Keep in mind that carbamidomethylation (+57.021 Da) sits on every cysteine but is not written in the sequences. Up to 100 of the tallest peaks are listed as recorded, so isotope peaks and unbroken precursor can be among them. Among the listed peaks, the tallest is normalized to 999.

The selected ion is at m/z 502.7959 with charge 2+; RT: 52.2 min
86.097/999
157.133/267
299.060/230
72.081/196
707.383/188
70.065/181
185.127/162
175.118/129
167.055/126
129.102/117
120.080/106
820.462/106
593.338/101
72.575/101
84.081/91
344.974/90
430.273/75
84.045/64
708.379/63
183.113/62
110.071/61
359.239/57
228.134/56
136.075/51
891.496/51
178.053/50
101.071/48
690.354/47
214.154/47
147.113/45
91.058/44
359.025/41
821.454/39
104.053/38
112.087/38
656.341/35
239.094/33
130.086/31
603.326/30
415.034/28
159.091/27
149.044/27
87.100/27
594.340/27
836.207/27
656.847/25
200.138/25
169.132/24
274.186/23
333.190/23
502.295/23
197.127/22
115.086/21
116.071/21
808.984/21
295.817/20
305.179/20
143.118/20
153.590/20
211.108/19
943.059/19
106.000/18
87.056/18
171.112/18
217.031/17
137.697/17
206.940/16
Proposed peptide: LAINYAALR [0.99]
Matched intensity: 49% | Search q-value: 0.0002 | Stretches of unproven order: A7-L8
What each peak is:
- 175.118: y1
- 359.239: y3
- 430.273: y4
- 593.338: y5
- 707.383: y6
- 820.462: y7
- 891.496: y8
- 185.127: b2
- 690.354: y6-NH3
- 157.133: a2
- 200.138: IN-CO internal
- 228.134: IN internal
- 86.097: imm. L/I
- 87.056: imm. N
- 112.087: imm. R-NH3
- 136.075: imm. Y
- 87.100: imm. L/I 13C
- 594.340: y5 13C

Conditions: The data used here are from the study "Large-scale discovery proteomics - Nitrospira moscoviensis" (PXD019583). Organism of origin: Nitrospira moscoviensis. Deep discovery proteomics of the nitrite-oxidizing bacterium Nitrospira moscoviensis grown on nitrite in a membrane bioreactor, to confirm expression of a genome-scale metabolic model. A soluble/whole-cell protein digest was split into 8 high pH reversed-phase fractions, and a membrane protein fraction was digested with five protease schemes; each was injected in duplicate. Conditions of this sample: run type: fraction series; strain: M-1; genome: NZ_CP011801.1; material: cells; medium: NOB mineral salts medium with nitrite; setting: membrane bioreactor, steady state; extract: soluble protein fraction, high pH reversed-phase fractionated; fraction: high pH fraction 5. Protease used: trypsin. Instrument | Q Exactive.